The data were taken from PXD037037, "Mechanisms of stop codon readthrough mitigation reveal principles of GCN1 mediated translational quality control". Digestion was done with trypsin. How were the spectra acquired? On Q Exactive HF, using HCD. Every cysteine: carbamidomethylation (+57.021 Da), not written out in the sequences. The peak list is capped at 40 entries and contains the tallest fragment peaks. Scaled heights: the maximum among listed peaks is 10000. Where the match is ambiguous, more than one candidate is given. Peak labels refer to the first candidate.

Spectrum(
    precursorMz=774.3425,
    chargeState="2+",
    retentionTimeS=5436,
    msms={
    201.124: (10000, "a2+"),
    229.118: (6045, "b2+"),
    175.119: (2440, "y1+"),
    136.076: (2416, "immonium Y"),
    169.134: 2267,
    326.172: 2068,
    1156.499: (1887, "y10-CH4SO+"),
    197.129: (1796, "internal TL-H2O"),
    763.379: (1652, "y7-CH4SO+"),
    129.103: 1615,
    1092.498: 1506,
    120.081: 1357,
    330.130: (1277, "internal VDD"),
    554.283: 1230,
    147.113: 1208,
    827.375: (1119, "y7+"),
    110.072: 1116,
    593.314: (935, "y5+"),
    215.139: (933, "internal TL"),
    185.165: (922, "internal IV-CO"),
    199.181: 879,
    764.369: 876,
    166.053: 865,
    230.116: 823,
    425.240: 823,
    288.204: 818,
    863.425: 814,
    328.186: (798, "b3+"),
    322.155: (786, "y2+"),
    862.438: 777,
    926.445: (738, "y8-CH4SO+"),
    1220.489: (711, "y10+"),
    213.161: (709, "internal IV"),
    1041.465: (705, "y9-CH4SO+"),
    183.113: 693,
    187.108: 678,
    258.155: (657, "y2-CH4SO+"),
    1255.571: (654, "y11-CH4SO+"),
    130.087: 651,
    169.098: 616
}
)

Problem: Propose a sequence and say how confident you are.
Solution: DIVDDYSM[Oxidation]GTLM[Oxidation]R (99%)